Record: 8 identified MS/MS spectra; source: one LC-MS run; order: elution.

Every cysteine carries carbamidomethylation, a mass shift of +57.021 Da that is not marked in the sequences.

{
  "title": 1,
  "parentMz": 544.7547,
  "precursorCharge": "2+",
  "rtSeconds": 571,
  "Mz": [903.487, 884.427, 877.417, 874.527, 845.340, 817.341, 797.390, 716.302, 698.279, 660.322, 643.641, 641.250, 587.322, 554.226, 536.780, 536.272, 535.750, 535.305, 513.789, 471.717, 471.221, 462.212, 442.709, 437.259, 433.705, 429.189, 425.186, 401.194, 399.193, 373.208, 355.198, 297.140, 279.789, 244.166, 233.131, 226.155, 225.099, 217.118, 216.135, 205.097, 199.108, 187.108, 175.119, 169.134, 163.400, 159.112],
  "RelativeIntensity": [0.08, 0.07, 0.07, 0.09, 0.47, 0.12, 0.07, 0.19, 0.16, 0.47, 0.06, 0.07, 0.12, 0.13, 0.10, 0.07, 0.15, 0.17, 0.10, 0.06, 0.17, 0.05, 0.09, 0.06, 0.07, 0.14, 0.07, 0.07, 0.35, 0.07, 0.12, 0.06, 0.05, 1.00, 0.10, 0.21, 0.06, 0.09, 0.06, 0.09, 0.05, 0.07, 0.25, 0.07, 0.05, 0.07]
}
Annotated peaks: y2+ 244.166; y3+ 373.208; y6+ 660.322; y7+ 797.390; y7++ 399.193; y8++ 442.709; y9++ 471.221; b2+ 205.097; b4+ 429.189; b7+ 716.302; b8+ 845.340; y2-H2O+ 226.155; y3-H2O+ 355.198; y8-H2O++ 433.705; y9-H2O++ 462.212; a4+ 401.194; p-H2O++ 535.750; int SH 225.099
Best candidate: FGSHGTEEPK, probability 99%

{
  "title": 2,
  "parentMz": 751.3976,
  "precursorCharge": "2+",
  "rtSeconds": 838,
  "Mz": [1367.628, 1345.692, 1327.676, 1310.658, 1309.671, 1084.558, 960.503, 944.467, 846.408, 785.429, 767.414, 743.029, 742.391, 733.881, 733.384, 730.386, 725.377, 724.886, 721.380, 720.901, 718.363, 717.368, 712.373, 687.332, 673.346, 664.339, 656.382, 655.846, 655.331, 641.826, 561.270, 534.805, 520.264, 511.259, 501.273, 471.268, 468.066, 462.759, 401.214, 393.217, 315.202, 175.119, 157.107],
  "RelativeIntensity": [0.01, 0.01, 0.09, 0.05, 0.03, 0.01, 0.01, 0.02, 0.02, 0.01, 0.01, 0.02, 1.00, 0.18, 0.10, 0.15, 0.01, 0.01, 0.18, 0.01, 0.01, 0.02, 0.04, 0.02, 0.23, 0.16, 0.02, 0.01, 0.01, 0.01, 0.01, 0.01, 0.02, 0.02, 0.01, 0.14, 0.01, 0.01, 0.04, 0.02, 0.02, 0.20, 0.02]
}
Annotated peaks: y1+ 175.119; y3+ 401.214; y5+ 656.382; y6+ 785.429; y6++ 393.217; y7++ 471.268; b5+ 561.270; b6+ 717.368; b7+ 846.408; b11+ 1327.676; b11++ 664.339; y1-H2O+ 157.107; y6-H2O+ 767.414; y8-NH3++ 520.264; b9-NH3+ 1084.558; b11-H2O+ 1309.671; b11-NH3+ 1310.658; b11-H2O++ 655.331; p-H2O++ 742.391
Best candidate: LANFDRERVPER, probability 90%

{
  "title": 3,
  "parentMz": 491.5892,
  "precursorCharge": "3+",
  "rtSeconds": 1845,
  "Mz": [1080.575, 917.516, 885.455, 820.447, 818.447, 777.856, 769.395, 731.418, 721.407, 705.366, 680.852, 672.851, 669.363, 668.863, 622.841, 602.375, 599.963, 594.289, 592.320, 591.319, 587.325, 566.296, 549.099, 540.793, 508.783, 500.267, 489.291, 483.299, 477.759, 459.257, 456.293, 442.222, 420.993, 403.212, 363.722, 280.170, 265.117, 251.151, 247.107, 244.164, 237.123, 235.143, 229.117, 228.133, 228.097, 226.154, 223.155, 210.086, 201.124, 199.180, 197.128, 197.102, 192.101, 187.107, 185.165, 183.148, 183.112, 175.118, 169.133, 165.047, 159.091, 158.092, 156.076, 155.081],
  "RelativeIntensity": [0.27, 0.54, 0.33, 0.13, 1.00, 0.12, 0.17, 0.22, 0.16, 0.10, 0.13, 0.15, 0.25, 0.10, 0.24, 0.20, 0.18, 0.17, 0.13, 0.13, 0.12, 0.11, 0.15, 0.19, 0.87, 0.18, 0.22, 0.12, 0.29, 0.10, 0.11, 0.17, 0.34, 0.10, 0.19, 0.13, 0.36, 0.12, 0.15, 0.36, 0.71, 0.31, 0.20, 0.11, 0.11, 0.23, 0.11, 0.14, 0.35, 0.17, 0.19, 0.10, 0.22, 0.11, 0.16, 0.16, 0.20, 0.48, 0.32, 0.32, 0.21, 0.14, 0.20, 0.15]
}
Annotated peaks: y3+ 489.291; y4+ 602.375; y5+ 731.418; y6+ 818.447; y7+ 917.516; y7++ 459.257; y8+ 1080.575; y8++ 540.793; y9++ 591.319; y10++ 672.851; imm. W 159.091
Best candidate: GAYTYVSELWRK, probability 99%

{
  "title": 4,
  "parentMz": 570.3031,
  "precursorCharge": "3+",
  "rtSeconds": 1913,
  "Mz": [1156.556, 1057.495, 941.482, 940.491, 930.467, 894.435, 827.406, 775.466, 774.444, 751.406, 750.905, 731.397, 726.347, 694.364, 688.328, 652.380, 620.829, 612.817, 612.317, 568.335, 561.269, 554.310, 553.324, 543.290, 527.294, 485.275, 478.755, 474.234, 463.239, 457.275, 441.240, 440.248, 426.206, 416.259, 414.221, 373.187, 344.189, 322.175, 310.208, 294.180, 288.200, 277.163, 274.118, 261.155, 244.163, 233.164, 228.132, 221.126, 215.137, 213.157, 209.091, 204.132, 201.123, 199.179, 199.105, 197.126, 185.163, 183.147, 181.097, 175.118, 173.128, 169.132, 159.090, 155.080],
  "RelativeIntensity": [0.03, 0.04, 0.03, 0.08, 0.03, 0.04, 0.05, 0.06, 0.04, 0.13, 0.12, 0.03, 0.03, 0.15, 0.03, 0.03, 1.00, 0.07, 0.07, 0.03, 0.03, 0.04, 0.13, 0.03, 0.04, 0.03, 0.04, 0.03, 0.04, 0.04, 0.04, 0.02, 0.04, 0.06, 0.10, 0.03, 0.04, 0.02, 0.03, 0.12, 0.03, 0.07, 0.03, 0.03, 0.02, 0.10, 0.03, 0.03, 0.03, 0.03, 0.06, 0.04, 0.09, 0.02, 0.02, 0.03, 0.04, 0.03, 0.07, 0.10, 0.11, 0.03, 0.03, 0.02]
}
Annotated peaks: y1+ 175.118; y2+ 288.200; y3+ 416.259; y4+ 553.324; y4++ 277.163; y5+ 652.380; y7+ 930.467; y10++ 620.829; y11++ 694.364; y12++ 750.905; b2+ 209.091; b3+ 322.175; b8+ 894.435; b9+ 1057.495; b10+ 1156.556; y10-NH3++ 612.317; a2+ 181.097; a3+ 294.180; int PG 155.080; int PGRD 426.206; y10-NH3++ iso1 612.817; y12++ iso1 751.406
Best candidate: [-17.0265]-QPLFPGRDYVHQLR, probability 99%

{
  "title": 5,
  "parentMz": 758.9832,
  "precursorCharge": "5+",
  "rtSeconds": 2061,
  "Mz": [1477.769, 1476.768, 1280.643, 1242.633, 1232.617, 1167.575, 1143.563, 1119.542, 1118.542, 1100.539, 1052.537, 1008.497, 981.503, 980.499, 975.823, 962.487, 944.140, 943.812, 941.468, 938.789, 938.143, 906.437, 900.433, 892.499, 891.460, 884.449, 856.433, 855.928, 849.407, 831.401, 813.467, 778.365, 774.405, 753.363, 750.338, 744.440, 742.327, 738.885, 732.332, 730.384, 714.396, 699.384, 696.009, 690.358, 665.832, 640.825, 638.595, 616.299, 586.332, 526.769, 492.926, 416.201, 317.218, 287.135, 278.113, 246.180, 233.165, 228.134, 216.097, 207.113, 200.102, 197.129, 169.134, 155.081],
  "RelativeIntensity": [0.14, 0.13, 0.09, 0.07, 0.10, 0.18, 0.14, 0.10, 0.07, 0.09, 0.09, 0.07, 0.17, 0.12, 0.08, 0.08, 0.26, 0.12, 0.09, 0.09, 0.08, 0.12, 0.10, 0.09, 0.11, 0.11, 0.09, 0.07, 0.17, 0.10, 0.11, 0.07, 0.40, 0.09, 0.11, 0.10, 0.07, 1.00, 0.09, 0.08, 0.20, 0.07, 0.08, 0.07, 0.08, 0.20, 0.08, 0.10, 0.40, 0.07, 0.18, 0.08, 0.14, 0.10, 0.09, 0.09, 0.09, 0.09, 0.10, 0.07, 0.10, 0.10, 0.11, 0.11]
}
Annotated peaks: y2+ 246.180; y3+ 317.218; y8+ 892.499; y9+ 1052.537; y9++ 526.769; y10+ 1167.575; y11+ 1280.643; y11++ 640.825; y12++ 690.358; y13+ 1476.768; y13++ 738.885; y13+++ 492.926; y14++ 774.405; y15++ 855.928; y16++ 884.449; y17++ 941.468; y26+++ 943.812; y27+++ 981.503; b3+ 200.102; b4+ 287.135; b8+ 750.338; b9+ 849.407; b10+ 962.487; y13-NH3++ 730.384; b5-H2O+ 416.201; b8-H2O+ 732.332; b9-H2O+ 831.401; int PG 155.081; int PV-CO 169.134; int PV 197.129; int SQ 216.097; int QV 228.134; y15++ iso1 856.433; y26+++ iso1 944.140; y13+ iso1 1477.769
Best candidate: GAASFTSQVIIMNHPGQIGNGYAPVLDCHTSHIAVK, probability 90%

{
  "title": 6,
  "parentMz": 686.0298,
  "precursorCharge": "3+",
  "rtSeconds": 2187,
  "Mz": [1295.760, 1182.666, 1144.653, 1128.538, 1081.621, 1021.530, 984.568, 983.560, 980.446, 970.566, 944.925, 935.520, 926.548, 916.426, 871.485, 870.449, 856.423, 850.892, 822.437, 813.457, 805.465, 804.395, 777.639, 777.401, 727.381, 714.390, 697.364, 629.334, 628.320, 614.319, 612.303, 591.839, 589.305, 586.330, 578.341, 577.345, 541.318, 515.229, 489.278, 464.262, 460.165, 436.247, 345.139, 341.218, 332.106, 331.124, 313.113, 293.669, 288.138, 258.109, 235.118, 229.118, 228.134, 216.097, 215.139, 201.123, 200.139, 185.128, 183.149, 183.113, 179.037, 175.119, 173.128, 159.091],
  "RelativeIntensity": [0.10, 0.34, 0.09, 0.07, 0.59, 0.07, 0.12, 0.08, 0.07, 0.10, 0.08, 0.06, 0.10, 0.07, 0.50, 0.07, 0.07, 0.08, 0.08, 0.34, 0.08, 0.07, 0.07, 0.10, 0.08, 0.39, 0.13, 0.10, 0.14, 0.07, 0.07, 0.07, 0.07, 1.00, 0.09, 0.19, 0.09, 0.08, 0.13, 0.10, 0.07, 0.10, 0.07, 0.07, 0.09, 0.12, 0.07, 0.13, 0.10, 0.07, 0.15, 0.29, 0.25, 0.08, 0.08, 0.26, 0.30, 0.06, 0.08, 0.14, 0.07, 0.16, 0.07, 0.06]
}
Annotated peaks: y7+ 871.485; y7++ 436.247; y8+ 984.568; y9+ 1081.621; y9++ 541.318; y10+ 1182.666; y10++ 591.839; y11+ 1295.760; b2+ 229.118; a2+ 201.123; int SGA 216.097; int GAE 258.109; int DSGA 331.124; int SGAE 345.139
Best candidate: IDSGAESTITPLPHMFVIK, probability 90%

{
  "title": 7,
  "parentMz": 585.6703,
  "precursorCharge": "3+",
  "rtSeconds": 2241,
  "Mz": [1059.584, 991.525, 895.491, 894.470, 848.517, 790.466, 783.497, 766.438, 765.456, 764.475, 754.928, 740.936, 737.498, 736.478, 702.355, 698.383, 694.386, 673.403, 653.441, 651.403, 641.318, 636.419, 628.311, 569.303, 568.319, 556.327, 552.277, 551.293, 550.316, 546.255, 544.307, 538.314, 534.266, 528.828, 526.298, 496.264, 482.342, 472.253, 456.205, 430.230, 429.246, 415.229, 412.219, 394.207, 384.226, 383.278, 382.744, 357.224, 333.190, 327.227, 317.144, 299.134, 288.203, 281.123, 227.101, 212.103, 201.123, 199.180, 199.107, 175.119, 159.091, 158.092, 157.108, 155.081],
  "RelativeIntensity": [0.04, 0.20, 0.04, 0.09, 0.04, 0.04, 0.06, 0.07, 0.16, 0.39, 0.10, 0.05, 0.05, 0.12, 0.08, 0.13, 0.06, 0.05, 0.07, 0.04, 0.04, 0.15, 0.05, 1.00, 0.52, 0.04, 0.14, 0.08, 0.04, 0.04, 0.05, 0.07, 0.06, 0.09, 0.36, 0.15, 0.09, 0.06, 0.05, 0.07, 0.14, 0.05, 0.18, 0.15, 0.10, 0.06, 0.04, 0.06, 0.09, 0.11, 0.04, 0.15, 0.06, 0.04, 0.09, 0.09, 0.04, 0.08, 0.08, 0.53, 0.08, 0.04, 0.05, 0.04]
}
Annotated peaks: y2+ 333.190; y5+ 694.386; y7+ 894.470; y8+ 991.525; y8++ 496.264; b3+ 383.278; b4+ 482.342; b6+ 636.419; b7+ 764.475; b7++ 382.744; y3-NH3+ 429.246; y9-H2O++ 551.293; a2+ 199.180; a7+ 736.478; int PEAFT 546.255; imm. W 159.091
Best candidate: LLRVPGQPEAFTLWK, probability 99%

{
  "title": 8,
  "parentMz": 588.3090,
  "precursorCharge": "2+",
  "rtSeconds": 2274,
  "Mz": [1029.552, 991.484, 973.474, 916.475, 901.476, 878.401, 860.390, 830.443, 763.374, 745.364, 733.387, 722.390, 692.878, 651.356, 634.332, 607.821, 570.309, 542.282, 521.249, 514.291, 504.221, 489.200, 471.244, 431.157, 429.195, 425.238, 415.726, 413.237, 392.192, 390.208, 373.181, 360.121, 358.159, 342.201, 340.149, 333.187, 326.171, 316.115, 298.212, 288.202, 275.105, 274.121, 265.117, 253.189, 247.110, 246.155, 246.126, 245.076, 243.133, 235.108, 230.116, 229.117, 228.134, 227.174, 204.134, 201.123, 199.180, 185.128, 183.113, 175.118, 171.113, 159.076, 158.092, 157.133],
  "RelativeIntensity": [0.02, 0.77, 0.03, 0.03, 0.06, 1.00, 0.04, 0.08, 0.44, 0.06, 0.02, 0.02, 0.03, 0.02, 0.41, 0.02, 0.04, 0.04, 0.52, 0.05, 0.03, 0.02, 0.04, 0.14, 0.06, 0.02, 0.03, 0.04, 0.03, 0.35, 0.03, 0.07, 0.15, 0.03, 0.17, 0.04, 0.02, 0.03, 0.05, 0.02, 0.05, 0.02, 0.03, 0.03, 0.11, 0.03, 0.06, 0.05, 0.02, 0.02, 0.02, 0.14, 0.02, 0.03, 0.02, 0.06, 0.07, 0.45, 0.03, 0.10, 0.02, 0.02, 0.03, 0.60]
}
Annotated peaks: y1+ 175.118; y2+ 246.155; y3+ 333.187; y4+ 390.208; y5+ 521.249; y6+ 634.332; y7+ 763.374; y8+ 878.401; y9+ 991.484; b2+ 185.128; b3+ 298.212; b4+ 413.237; b5+ 542.282; y1-NH3+ 158.092; y4-NH3+ 373.181; y5-NH3+ 504.221; y7-H2O+ 745.364; y8-H2O+ 860.390; y9-H2O+ 973.474; a2+ 157.133; int SA 159.076; int LL-CO 199.180; int LD-CO 201.123; int LL 227.174; int LD 229.117; int EL 243.133; int DE 245.076; int LDE-H2O 340.149; int LLD 342.201; int LDE 358.159; int LLDE 471.244; int DELM 489.200
Best candidate: ALLDELMGSAR, probability 99%

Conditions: The sample material stems from Nicotiana benthamiana. Experimental condition: material: leaf; treatment: vehicle (DMSO). Digestion protease: trypsin. Spectra were acquired by HCD fragmentation; the instrument was Q Exactive.